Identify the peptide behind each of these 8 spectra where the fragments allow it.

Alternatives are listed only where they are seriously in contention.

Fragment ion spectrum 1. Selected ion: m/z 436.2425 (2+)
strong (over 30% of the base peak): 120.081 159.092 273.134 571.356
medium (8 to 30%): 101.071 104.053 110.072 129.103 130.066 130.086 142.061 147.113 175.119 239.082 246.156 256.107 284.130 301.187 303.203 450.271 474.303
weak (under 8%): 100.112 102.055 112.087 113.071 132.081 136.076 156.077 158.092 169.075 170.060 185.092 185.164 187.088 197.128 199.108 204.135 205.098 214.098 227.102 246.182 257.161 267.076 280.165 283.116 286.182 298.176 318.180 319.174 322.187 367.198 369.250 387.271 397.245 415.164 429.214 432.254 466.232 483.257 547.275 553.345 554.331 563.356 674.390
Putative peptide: NWPSLVR
P(correct): 70%
Other contenders: other, probability 30%
What each peak is: 175.119 (y1) | 387.271 (y3) | 474.303 (y4) | 571.356 (y5) | 286.182 (y5 2+) | 158.092 (y1-NH3) | 257.161 (y2-NH3) | 553.345 (y5-H2O) | 554.331 (y5-NH3) | 283.116 (b2-H2O) | 273.134 (a2) | 280.165 (internal PSL-H2O) | 298.176 (internal PSL) | 397.245 (internal PSLV) | 112.087 (immonium R-NH3) | 159.092 (immonium W)

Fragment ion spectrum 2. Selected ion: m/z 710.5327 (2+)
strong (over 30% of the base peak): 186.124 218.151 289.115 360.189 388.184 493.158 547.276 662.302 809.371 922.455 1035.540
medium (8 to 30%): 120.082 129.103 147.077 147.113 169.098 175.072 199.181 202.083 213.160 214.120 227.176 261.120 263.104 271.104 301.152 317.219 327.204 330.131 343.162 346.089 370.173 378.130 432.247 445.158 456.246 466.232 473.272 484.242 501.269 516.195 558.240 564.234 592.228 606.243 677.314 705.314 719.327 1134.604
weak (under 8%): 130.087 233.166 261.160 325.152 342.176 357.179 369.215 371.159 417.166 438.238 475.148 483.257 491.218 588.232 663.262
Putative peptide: not identified

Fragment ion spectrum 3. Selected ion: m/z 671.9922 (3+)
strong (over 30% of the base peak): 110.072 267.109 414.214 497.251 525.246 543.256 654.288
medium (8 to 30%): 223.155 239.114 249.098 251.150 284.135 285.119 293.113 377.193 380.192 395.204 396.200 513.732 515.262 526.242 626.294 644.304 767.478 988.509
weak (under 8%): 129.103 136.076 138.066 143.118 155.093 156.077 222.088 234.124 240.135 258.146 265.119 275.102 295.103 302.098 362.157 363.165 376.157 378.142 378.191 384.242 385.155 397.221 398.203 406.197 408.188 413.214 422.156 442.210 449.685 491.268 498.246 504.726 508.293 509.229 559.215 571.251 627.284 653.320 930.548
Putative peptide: no confident match

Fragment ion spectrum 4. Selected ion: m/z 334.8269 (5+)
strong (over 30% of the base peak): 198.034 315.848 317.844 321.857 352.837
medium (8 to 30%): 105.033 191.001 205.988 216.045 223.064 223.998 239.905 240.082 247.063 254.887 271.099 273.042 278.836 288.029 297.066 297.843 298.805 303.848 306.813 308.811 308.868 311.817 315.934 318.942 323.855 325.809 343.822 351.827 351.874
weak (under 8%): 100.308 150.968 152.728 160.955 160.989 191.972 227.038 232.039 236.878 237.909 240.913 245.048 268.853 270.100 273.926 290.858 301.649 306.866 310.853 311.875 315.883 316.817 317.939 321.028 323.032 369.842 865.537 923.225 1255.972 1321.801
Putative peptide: unassigned

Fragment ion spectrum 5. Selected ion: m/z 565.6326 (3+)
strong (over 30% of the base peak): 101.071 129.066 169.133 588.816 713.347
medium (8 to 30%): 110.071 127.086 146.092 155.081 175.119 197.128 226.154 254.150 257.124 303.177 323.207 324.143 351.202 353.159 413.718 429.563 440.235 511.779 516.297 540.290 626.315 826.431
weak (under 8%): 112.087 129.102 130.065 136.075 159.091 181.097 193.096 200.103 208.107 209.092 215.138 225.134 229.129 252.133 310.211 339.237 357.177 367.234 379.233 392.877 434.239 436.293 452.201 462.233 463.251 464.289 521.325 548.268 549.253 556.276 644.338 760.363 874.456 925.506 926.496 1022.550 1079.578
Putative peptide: no reliable match

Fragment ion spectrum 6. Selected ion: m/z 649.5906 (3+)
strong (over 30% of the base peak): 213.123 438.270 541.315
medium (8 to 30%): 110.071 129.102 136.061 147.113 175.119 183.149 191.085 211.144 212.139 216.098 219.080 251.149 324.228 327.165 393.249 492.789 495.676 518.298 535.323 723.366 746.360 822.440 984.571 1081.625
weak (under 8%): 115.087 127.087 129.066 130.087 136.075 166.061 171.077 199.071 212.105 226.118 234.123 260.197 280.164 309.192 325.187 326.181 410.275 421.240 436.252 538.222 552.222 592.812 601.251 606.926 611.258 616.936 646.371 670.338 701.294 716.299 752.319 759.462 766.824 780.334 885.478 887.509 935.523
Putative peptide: no confident match

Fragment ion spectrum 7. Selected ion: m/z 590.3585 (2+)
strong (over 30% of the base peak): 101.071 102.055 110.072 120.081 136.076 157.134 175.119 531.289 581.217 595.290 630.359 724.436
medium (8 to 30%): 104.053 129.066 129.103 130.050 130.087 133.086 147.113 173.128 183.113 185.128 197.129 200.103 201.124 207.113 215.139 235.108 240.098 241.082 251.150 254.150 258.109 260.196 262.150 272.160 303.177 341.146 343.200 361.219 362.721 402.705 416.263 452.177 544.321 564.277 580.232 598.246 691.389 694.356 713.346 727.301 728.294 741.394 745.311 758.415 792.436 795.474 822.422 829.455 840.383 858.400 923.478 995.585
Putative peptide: AISLAPPLLER
P(correct): 75%
Other contenders: other, probability 25%
What each peak is: 175.119 (y1) | 724.436 (y6) | 362.721 (y6 2+) | 795.474 (y7) | 995.585 (y9) | 185.128 (b2) | 272.160 (b3) | 254.150 (b3-H2O) | 157.134 (a2) | 102.055 (immonium E)

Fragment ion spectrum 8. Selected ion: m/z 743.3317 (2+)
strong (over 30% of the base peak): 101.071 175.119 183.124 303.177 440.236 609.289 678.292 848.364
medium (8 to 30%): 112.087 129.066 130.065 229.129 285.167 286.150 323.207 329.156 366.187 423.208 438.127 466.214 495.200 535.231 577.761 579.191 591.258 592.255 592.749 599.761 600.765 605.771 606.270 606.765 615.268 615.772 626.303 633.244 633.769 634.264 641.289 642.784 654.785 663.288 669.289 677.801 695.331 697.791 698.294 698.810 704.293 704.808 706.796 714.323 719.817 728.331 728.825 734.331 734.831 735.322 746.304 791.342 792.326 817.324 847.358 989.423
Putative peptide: none found

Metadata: The proteins had been digested by trypsin. Acquired on Q Exactive HF with HCD.